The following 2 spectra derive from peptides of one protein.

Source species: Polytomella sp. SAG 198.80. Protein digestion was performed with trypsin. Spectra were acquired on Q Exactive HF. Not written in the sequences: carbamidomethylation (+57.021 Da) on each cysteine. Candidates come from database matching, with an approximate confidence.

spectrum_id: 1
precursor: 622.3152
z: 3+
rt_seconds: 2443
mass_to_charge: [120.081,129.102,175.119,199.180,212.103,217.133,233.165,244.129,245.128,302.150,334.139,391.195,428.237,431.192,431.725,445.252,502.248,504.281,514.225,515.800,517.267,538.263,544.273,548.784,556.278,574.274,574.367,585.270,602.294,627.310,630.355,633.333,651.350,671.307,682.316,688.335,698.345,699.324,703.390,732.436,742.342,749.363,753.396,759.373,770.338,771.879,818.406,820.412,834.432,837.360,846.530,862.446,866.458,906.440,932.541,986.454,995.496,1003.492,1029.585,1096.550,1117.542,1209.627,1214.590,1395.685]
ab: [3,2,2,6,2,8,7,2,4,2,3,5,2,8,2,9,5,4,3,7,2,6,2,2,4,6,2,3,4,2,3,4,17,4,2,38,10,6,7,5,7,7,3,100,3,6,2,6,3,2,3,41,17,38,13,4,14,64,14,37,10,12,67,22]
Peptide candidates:
- LFDKFPNPFANEQAAR 99%
What each peak is:
175.119	y1
445.252	y4
688.335	y6
759.373	y7
906.440	y8
1003.492	y9
502.248	y9++
1117.542	y10
1214.590	y11
504.281	b4
651.350	b5
862.446	b7
431.725	b7++
556.278	y5-H2O
671.307	y6-NH3
742.342	y7-NH3
244.129	b4-NH3++
633.333	b5-H2O
233.165	a2
212.103	int PN
217.133	int FP-CO
245.128	int FP
391.195	int FDK
538.263	int FDKF
120.081	F immonium
Further peaks fit a co-eluting peptide: IIPFGEITEYEKEGLK (3+, m/z 622.67): y7 866.458, y8 995.496, y9 1096.550, y10 1209.627

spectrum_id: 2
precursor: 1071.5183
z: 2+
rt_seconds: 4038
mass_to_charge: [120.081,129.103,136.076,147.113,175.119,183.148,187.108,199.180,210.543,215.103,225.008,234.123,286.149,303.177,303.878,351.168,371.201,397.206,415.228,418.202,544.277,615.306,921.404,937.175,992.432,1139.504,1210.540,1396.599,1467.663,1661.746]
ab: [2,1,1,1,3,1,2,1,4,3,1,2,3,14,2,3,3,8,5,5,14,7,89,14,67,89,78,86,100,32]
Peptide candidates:
- DVVTFLAWAFAPYQDDQR 99%
What each peak is:
175.119	y1
303.177	y2
418.202	y3
921.404	y7
992.432	y8
1139.504	y9
1210.540	y10
1467.663	y12
215.103	b2
286.149	y2-NH3
397.206	b4-H2O
544.277	b5-H2O
187.108	a2
120.081	F immonium
136.076	Y immonium

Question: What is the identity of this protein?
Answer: Cytochrome c domain-containing protein (PPAR00522_LOCUS13016, A0A7S0V9L0, Polytomella parva).

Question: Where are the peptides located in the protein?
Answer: LFDKFPNPFANEQAAR (155-170), DVVTFLAWAFAPYQDDQR (253-270).

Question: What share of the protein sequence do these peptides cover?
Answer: 11% of the sequence (34 out of 309 residues).